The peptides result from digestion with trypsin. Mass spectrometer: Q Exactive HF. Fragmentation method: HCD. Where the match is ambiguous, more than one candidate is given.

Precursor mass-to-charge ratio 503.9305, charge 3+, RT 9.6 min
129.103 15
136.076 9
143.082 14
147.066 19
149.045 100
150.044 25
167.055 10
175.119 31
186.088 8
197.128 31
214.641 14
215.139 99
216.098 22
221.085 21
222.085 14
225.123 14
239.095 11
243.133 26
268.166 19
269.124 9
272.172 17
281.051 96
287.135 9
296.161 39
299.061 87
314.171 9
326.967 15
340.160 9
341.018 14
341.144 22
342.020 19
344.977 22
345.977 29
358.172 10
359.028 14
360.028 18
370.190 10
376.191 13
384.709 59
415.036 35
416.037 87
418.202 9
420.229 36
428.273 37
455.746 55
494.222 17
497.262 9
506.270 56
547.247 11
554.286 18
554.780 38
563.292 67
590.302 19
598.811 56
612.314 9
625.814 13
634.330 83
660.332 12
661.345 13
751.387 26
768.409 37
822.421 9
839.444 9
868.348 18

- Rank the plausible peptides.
    ELAANTAAPAGDRPR 99%

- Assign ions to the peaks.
  internal-AA at 143.082, y1+ at 175.119, internal-AN at 186.088, y3++ at 214.641, a2+ at 215.139, internal-NT at 216.098, b2-H2O+ at 225.123, b2+ at 243.133, internal-ANT-H2O at 269.124, y2+ at 272.172, internal-ANT at 287.135, b3-H2O+ at 296.161, b3+ at 314.171, internal-PAGD at 341.144, internal-AANT at 358.172, y7++ at 384.709, y8++ at 420.229, y3+ at 428.273, y9++ at 455.746, y10-H2O++ at 497.262, y10++ at 506.270, y11-H2O++ at 554.286, y11-NH3++ at 554.780, y11++ at 563.292, y12-NH3++ at 590.302, y12++ at 598.811, y13-NH3++ at 625.814, y13++ at 634.330, y7-NH3+ at 751.387, y7+ at 768.409, y8-NH3+ at 822.421, y8+ at 839.444